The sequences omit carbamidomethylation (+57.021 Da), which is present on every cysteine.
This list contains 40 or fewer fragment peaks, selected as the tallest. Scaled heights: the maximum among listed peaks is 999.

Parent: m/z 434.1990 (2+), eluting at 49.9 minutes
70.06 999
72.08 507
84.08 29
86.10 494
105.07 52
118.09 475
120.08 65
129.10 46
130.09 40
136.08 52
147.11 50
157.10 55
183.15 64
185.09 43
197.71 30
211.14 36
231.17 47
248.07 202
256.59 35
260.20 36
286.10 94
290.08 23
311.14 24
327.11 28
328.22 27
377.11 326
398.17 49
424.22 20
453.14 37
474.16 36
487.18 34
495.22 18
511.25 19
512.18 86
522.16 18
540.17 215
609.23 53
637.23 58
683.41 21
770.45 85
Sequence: SCEYPLV [99%]
PTMs: only the fixed ones; Theoretical neutral mass: 866.3844 Da; Bonds covered: 5 of 6; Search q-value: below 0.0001; Measured neutral mass: 866.383 Da; Residues the ladder does not order: S1-C2
Peaks accounted for: y1 at 118.09; y2 at 231.17; y3 at 328.22; b2 at 248.07; b3 at 377.11; b4 at 540.17; b5 at 637.23; b4-H2O at 522.16; a4 at 512.18; a5 at 609.23; int(PL-CO) at 183.15; int(PL) at 211.14; int(CE) at 290.08; int(CEY) at 453.14; imm(P) at 70.06; imm(V) at 72.08; imm(L/I) at 86.10; imm(Y) at 136.08

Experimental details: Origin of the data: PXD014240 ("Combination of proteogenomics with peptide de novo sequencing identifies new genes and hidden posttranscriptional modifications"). The specimen is from Sordaria macrospora. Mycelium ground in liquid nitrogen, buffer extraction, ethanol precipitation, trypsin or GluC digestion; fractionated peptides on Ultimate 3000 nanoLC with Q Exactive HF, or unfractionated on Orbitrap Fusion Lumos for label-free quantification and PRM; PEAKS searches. Sample details: strain: R19027 (wild type); genotype: wild type; genome: PRJNA391581; material: mycelium; time: 7 days; medium: BMM liquid medium; method: trypsin digestion, pH 8. The proteins had been digested by trypsin.